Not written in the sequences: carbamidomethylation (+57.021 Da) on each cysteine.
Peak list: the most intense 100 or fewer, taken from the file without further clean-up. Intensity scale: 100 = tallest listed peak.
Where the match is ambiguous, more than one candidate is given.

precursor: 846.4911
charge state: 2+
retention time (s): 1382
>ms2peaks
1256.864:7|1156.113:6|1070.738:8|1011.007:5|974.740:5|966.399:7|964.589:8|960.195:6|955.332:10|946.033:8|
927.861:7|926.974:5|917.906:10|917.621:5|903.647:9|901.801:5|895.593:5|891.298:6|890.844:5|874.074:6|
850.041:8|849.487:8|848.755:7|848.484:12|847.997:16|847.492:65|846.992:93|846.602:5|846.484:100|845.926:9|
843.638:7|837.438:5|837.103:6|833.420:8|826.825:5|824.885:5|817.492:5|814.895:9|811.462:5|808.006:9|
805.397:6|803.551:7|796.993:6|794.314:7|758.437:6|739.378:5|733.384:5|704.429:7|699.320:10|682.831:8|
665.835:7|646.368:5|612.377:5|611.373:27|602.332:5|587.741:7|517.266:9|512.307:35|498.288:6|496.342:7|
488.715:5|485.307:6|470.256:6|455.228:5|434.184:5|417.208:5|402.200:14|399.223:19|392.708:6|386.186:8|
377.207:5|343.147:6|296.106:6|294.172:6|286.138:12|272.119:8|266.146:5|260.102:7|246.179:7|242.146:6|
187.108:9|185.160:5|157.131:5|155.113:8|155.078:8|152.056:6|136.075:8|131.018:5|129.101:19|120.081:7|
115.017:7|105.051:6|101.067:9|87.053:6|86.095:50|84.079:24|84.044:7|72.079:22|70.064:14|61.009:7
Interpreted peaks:
* 72.08 = immonium V
* 86.10 = immonium L/I
* 120.08 = immonium F
* 377.21 = y3
* 402.20 = b4
* 704.43 = y6
* 846.48 = parent++
* 846.99 = parent++ isotope
* 847.49 = parent++ 2nd isotope
* 848.00 = parent++ 3rd isotope
* 964.59 = y8
Peptide candidates:
  KGTDLNVFITILTTR [90%]
Mods: none
Monoisotopic mass: 1690.9618 Da
Matched intensity: 36%
Bond coverage: 4 of 14

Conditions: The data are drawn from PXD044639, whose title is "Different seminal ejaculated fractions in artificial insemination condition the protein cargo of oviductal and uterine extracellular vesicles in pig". The sample material stems from Sus scrofa domesticus. Protease used: trypsin. Fragmentation type: CID.